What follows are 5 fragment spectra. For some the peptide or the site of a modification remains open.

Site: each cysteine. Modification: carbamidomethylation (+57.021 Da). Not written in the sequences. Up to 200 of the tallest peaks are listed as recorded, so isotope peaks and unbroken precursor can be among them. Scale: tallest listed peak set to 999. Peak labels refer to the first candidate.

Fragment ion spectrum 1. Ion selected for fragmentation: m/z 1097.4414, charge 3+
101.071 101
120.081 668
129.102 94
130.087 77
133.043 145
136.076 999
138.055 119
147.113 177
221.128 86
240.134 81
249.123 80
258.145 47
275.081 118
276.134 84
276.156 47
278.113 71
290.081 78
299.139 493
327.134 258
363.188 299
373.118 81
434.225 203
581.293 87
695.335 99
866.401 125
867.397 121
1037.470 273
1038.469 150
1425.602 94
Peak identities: y1+ +K = 147.113 | y2+ +E = 276.156 | y3+ +S = 363.188 | y4+ +A = 434.225 | y5+ +F = 581.293 | y6+ +N = 695.335 | y8+ +GN = 866.401 | y10+ +GN = 1037.470 | b2+ +YY = 327.134 | y1-H2O+ = 129.102 | y1-NH3+ = 130.087 | y2-H2O+ = 258.145 | a2+ = 299.139 | internal TF-CO = 221.128 | internal TF = 249.123 | internal GGC = 275.081 | internal FQ = 276.134 | internal YGG = 278.113 | internal CE = 290.081 | imm(Q) = 101.071 | imm(F) = 120.081 | imm(C(cam)) = 133.043 | imm(Y) = 136.076 | y8+ M+1 = 867.397 | y10+ M+1 = 1038.469
Likeliest peptide: YYYN(deam)GASM(ox)ACETFQYGGCLGNGNNFASEK
Confidence: 0.75
Also possible: YYYNGASM(ox)ACETFQYGGCLGN(deam)GNNFASEK (0.05)

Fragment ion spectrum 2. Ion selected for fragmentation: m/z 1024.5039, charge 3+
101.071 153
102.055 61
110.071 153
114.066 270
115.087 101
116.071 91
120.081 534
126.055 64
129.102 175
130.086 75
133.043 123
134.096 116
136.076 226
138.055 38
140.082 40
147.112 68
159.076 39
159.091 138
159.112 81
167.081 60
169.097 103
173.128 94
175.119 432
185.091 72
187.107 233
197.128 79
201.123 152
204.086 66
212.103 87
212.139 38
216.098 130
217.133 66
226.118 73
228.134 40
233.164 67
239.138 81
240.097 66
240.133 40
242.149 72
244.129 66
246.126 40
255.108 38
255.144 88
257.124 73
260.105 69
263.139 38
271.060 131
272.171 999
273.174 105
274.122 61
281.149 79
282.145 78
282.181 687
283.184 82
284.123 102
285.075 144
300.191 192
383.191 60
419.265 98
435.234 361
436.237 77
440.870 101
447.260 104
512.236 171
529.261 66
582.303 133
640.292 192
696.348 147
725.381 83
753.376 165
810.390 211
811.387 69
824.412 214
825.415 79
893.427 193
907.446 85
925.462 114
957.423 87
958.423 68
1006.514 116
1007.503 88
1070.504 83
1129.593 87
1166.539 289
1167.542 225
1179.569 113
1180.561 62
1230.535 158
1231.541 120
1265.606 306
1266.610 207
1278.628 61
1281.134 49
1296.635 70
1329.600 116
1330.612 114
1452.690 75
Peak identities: y1+ +R = 175.119 | y2+ +P = 272.171 | y3+ +Y = 435.234 | y4+ +F = 582.303 | y5+ +N = 696.348 | y6+ +N = 810.390 | y7+ +M(ox) = 957.423 | y8+ +L = 1070.504 | y9+ +C = 1230.535 | y10+ +V = 1329.600 | b2+ +VS = 187.107 | b3+ +I = 300.191 | b4+ +F = 447.260 | y2-NH3+ = 255.144 | y7-CH4SO+ = 893.427 | y8-CH4SO+ = 1006.514 | y9-CH4SO+ = 1166.539 | y10-CH4SO+ = 1265.606 | b2-H2O+ = 169.097 | b3-H2O+ = 282.181 | a2+ = 159.112 | a4+ = 419.265 | internal TG = 159.076 | internal PS-H2O = 167.081 | internal SI-CO = 173.128 | internal PS = 185.091 | internal SI = 201.123 | internal TGG = 216.098 | internal QL = 242.149 | internal CL-CO = 246.126 | internal VC = 260.105 | internal CL = 274.122 | internal PPS = 282.145 | internal PPST = 383.191 | internal PPSTE = 512.236 | internal PPSTEQ = 640.292 | imm(Q) = 101.071 | imm(E) = 102.055 | imm(F) = 120.081 | imm(C(cam)) = 133.043 | imm(Y) = 136.076 | y2+ M+1 = 273.174 | b3-H2O+ M+1 = 283.184 | y3+ M+1 = 436.237 | y6+ M+1 = 811.387 | y7+ M+1 = 958.423 | y9-CH4SO+ M+1 = 1167.542 | y9+ M+1 = 1231.541 | y10-CH4SO+ M+1 = 1266.610 | y10+ M+1 = 1330.612
Likeliest peptide: VSIFPPSTEQLATGGASVVCLM(ox)NNFYPR
Confidence: 0.90

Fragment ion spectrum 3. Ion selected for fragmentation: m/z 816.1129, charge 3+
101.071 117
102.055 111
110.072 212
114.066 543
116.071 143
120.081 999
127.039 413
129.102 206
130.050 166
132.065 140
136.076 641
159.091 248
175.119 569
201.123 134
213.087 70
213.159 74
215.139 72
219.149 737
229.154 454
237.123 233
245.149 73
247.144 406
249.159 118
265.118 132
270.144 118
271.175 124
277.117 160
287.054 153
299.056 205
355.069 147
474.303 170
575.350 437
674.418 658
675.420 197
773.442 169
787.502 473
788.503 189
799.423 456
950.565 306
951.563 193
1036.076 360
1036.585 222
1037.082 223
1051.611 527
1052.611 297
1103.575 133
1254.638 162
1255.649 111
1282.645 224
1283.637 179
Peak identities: y1+ +R = 175.119 | y4+ +SVL = 474.303 | y5+ +T = 575.350 | y6+ +V = 674.418 | y7+ +L = 787.502 | y8+ +Y = 950.565 | y9+ +T = 1051.611 | y19++ = 1036.076 | b2+ +VF = 247.144 | b12+ = 1282.645 | y2-NH3+ = 271.175 | a2+ = 219.149 | a12+ = 1254.638 | internal VT = 201.123 | internal LV = 213.159 | internal IT = 215.139 | internal TY-CO = 237.123 | internal TY = 265.118 | internal FE = 277.117 | imm(E) = 102.055 | imm(F) = 120.081 | imm(Y) = 136.076 | y6+ M+1 = 675.420 | y7+ M+1 = 788.503 | y8+ M+1 = 951.563 | y19++ M+1 = 1036.585 | y19++ M+2 = 1037.082 | y9+ M+1 = 1052.611 | a12+ M+1 = 1255.649 | b12+ M+1 = 1283.637
Likeliest peptide: VFEPLREPGEGAITYLVTSVLR
Confidence: 0.90

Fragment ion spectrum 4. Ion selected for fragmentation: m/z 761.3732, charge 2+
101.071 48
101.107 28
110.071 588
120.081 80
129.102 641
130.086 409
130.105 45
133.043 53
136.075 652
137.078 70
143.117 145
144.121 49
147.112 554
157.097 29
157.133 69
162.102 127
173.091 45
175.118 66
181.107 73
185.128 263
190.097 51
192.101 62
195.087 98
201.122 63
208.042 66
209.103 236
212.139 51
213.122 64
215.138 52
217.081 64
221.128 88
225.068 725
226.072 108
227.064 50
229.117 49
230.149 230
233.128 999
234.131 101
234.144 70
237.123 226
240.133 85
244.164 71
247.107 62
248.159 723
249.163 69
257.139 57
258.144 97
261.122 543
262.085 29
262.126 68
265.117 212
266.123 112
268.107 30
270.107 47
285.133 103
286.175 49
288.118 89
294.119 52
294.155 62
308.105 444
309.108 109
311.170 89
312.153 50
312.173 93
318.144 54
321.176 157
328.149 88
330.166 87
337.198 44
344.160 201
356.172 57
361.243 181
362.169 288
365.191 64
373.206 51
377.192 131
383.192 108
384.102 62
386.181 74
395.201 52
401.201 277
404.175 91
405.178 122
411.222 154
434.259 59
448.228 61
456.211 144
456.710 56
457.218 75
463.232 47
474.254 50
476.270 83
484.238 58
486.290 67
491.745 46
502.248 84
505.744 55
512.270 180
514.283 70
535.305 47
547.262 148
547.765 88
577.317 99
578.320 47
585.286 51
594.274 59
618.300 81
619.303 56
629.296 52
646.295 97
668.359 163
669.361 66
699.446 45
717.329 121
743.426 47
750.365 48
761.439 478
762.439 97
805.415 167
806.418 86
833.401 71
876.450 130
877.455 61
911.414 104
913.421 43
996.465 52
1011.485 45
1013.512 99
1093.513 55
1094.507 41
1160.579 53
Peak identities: y1+ +K = 147.112 | y2+ +T = 248.159 | y3+ +Y = 411.222 | y4+ +T = 512.270 | y6+ +GV = 668.359 | y7+ +H = 805.415 | y8+ +A = 876.450 | y9+ +H = 1013.512 | y10+ +F = 1160.579 | b2+ +PY = 261.122 | b3+ +T = 362.169 | b5+ +FH = 646.295 | b6+ +A = 717.329 | b8+ +HG = 911.414 | b8++ = 456.211 | b9++ +V = 505.744 | y1-H2O+ = 129.102 | y1-NH3+ = 130.086 | y2-H2O+ = 230.149 | b3-H2O+ = 344.160 | b10-H2O+ = 1093.513 | b10-H2O++ = 547.262 | a2+ = 233.128 | a5+ = 618.300 | internal GV = 157.097 | internal HA-CO = 181.107 | internal HG = 195.087 | internal VT = 201.122 | internal HA = 209.103 | internal YT-CO = 237.123 | internal GVT-H2O = 240.133 | internal YT-H2O = 247.107 | internal FH-CO = 257.139 | internal GVT = 258.144 | internal YT = 265.117 | internal AHG = 266.123 | internal FH = 285.133 | internal HGV = 294.155 | internal FHA = 356.172 | internal AHGV = 365.191 | internal TFH = 386.181 | internal HGVT = 395.201 | internal TFHA = 457.218 | imm(K) = 101.107 | imm(H) = 110.071 | imm(F) = 120.081 | imm(Y) = 136.075 | y1-H2O+ M+1 = 130.105 | imm(Y) M+1 = 137.078 | a2+ M+1 = 234.131 | y2+ M+1 = 249.163 | b2+ M+1 = 262.126 | b8++ M+1 = 456.710 | b10-H2O++ M+1 = 547.765 | a5+ M+1 = 619.303 | y6+ M+1 = 669.361 | y7+ M+1 = 806.418 | y8+ M+1 = 877.455 | b10-H2O+ M+1 = 1094.507
Likeliest peptide: PYTFHAHGVTYTK
Confidence: 0.99

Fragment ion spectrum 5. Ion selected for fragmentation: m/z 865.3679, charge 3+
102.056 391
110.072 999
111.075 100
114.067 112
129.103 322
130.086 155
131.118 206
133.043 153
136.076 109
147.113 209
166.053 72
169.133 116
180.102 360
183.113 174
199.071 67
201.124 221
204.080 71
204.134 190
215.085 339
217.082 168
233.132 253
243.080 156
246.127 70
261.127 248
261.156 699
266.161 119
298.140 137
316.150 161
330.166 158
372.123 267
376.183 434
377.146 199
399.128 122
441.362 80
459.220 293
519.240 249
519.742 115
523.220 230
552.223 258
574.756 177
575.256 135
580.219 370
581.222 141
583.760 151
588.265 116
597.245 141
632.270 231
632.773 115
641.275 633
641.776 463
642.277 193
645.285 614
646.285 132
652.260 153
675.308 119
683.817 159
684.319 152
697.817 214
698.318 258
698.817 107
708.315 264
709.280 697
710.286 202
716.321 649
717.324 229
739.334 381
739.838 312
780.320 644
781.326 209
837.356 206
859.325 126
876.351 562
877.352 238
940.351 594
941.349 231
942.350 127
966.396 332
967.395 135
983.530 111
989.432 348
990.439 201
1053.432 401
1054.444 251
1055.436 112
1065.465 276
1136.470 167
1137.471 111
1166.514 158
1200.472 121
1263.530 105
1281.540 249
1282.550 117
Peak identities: y1+ +K = 147.113 | y2+ +G = 204.134 | y3+ +G = 261.156 | y4+ +D = 376.183 | y5+ +M(ox) = 523.220 | y6+ +E = 652.260 | y7+ +G = 709.280 | y8+ +A = 780.320 | y9+ +C = 940.351 | y10+ +L = 1053.432 | y1-H2O+ = 129.103 | y1-NH3+ = 130.086 | y5-CH4SO+ = 459.220 | y6-CH4SO+ = 588.265 | y7-CH4SO+ = 645.285 | y8-CH4SO+ = 716.321 | y9-CH4SO+ = 876.351 | y10-CH4SO+ = 989.432 | a1+ = 133.043 | a2+ = 246.127 | internal VTD-H2O = 298.140 | internal VTD = 316.150 | internal EVT = 330.166 | imm(E) = 102.056 | imm(Y) = 136.076 | y7-CH4SO+ M+1 = 646.285 | y7+ M+1 = 710.286 | y8-CH4SO+ M+1 = 717.324 | y8+ M+1 = 781.326 | y9-CH4SO+ M+1 = 877.352 | y9+ M+1 = 941.349 | y9+ M+2 = 942.350 | y10-CH4SO+ M+1 = 990.439 | y10+ M+1 = 1054.444
Likeliest peptide: CIKAYN(deam)DEVTDVMLCAGEM(ox)DGGK via the M+1 peak
Confidence: 0.85
Also possible: CIKAYNDEVTDVMLCAGEM(ox)DGGK via the M+2 peak (0.05)

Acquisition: The biological material was derived from Rattus norvegicus. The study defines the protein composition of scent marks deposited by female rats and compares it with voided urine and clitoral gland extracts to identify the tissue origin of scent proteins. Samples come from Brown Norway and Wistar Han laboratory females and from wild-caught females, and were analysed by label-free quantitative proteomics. Enzyme used for proteolysis: trypsin.